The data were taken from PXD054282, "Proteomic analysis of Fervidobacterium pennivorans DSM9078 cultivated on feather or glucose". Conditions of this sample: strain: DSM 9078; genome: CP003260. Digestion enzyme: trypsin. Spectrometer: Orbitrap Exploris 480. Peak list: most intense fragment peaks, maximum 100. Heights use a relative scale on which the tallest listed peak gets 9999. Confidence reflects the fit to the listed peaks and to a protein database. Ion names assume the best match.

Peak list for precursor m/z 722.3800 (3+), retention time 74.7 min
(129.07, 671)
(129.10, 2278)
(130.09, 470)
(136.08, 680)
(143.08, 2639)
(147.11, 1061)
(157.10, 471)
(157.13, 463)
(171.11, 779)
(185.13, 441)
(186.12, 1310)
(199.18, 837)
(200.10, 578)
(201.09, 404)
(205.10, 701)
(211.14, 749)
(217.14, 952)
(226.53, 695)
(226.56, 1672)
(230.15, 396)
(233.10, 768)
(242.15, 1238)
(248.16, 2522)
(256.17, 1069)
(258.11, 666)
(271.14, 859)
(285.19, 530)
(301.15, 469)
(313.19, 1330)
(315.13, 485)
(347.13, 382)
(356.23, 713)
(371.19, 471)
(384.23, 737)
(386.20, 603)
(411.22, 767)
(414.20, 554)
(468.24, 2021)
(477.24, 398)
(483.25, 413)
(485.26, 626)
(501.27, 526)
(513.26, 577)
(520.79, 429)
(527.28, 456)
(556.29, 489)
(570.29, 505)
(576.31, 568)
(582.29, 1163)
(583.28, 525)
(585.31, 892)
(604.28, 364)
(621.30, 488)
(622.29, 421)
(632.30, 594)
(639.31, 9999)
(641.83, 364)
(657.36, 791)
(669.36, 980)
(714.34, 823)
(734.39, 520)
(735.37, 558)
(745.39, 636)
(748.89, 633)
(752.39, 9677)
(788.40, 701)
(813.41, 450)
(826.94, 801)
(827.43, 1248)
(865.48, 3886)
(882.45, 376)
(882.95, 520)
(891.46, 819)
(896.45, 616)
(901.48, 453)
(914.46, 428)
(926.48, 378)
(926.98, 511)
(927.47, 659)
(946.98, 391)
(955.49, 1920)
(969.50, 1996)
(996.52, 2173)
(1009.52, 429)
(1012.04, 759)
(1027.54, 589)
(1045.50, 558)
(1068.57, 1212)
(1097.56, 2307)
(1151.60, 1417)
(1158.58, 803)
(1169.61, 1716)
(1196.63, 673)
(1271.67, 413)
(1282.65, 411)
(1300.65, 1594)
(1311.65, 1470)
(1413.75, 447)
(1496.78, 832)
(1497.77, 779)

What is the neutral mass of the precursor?
In daltons, 2164.118, from (m/z − 1.00728) × 3.

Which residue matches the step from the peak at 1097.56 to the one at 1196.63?
The match is valine (V): gap 99.07, residue mass 99.07.

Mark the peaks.
m/z 639.31: y6
m/z 752.39: y7
m/z 865.48: y8
m/z 143.08: b2
m/z 248.16: y2
m/z 1097.56: y10
m/z 129.10: y1-18
m/z 996.52: y9
m/z 468.24: y4
m/z 969.50: b11
m/z 955.49: y19^2
m/z 1169.61: b13
m/z 1300.65: b14
m/z 1311.65: y12
m/z 1151.60: b13-18
m/z 313.19: b4
m/z 186.12: GK internal
m/z 242.15: ALG internal
m/z 1068.57: b12
m/z 582.29: y5
m/z 256.17: b3
m/z 147.11: y1
m/z 669.36: b8
m/z 585.31: b13^2
m/z 1496.78: y14
m/z 891.46: y17^2
m/z 826.94: y16^2
m/z 171.11: LG internal
m/z 233.10: TM internal
m/z 411.22: y3
m/z 1012.04: y20^2
m/z 384.23: b5
m/z 356.23: a5
m/z 205.10: TM-28 internal
m/z 136.08: imm Y
m/z 1196.63: y11
m/z 129.07: GA internal
m/z 258.11: GAE internal
m/z 748.89: y14^2
m/z 485.26: b11^2
m/z 513.26: b6
m/z 576.31: b13-18^2
m/z 735.37: y7-17
m/z 285.19: a4
m/z 882.95: y17-17^2
m/z 734.39: y7-18
m/z 926.98: y18^2
m/z 570.29: b7
m/z 621.30: y6-18
m/z 315.13: GAEG internal
m/z 157.10: GV internal
m/z 371.19: LGAE internal
m/z 130.09: y1-17
m/z 301.15: GKD internal
m/z 157.13: AL-28 internal
m/z 1413.75: b15
m/z 185.13: AL internal
m/z 622.29: y6-17
m/z 1282.65: b14-18
m/z 201.09: AE internal
m/z 230.15: y2-18
m/z 946.98: y19-17^2
m/z 882.45: y17-18^2
m/z 641.83: b14-18^2

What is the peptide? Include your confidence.
AALGAEGVGKDVTMIIGNGYTK, 99%

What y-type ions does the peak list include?
y1, y2, y3, y4, y5, y6, y7, y8, y9, y10, y11, y12, y14, y16, y17, y18, y19 and y20.

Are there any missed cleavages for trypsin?
The missed-cleavage count is 1, with no cut after K10.

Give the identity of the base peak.
Ion: y6. m/z: 639.31. Corresponds to the last 6 residues (GNGYTK), charge 1+.